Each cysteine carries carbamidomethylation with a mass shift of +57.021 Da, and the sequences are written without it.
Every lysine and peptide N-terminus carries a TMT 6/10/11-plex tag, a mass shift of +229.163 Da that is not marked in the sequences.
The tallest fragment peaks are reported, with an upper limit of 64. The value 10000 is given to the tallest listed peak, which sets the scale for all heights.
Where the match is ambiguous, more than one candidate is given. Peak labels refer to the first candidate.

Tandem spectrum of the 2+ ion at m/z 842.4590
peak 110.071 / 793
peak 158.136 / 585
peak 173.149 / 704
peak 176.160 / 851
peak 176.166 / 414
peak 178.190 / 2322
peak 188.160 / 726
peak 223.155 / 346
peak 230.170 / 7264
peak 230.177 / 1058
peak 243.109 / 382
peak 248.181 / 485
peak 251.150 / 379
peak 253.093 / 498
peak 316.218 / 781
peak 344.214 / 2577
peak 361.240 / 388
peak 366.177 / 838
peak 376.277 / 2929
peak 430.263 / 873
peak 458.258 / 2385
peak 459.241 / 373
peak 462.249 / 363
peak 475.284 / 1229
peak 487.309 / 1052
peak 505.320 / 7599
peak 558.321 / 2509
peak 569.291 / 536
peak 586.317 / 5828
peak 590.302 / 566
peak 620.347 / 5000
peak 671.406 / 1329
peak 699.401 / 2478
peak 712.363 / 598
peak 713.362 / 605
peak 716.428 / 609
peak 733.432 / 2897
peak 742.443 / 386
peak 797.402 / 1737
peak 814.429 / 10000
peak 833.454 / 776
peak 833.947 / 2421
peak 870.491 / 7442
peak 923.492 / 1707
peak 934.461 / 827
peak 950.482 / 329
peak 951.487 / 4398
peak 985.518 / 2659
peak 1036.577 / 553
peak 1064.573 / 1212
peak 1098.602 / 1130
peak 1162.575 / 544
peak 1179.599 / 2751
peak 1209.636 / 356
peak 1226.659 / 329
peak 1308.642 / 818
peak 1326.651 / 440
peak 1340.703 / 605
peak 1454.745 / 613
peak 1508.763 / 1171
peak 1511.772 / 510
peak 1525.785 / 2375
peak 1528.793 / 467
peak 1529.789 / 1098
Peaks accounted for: Imm-H at 110.071; internal HI-CO at 223.155; whole tag at 230.170; internal NQ at 243.109; internal HI at 251.150; internal DH at 253.093; a1 at 316.218; b1 at 344.214; internal IDH at 366.177; y1 at 376.277; a2 at 430.263; b2 at 458.258; y2-H2O at 487.309; y2 at 505.320; a3 at 558.321; b3-NH3 at 569.291; b3 at 586.317; b8²⁺ at 590.302; y3 at 620.347; a4 at 671.406; b4 at 699.401; y4 at 733.432; b5-NH3 at 797.402; b5 at 814.429; precursor-H2O²⁺ at 833.454; precursor-NH3²⁺ at 833.947; y5 at 870.491; a6 at 923.492; b6-NH3 at 934.461; b6 at 951.487; y6 at 985.518; a7 at 1036.577; b7 at 1064.573; y7 at 1098.602; b8-NH3 at 1162.575; b8 at 1179.599; y8-NH3 at 1209.636; y8 at 1226.659; b9 at 1308.642; y9 at 1340.703
Peptide matches:
  NNQIDHIDEK | 0.99
Modified residues: only the fixed ones
Monoisotopic mass: 1682.8993 Da
Protein match: Lumican (LUM, P51884)
Location: 75-84

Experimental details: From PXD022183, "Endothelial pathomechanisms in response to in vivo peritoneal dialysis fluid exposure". Material from Homo sapiens was analysed. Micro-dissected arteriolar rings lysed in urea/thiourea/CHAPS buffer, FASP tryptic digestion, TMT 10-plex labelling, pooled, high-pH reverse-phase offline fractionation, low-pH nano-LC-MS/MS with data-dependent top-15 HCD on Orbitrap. Digestion: trypsin. Spectra from Q Exactive, fragmentation method HCD.